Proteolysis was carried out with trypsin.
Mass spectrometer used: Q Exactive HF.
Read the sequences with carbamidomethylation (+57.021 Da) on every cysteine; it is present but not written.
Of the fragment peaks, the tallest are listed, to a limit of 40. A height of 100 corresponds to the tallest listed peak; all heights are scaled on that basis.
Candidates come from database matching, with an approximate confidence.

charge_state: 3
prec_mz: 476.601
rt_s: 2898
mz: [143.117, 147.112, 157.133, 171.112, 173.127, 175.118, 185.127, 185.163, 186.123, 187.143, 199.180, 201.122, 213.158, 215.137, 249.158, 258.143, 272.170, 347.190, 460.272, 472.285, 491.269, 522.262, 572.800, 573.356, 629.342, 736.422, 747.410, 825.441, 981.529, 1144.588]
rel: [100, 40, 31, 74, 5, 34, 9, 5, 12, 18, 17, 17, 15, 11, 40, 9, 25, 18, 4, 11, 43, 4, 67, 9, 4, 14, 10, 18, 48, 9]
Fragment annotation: 147.112 = y1, 347.190 = y3, 460.272 = y4, 573.356 = y5, 825.441 = y7, 981.529 = y9, 491.269 = y9 2+, 1144.588 = y10, 572.800 = y10 2+, 629.342 = y11 2+, 171.112 = b2, 258.143 = y2-H2O, 143.117 = a2, 157.133 = internal AL-CO, 185.127 = internal AL
Sequences that fit:
1) VALYGVDHLIAEK [99%]
Elemental formula: C66H106N16O19; Bonds covered: 8 of 12; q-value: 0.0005; Residues the ladder does not order: V1-A2, G5-V6, D7-H8, A11-E12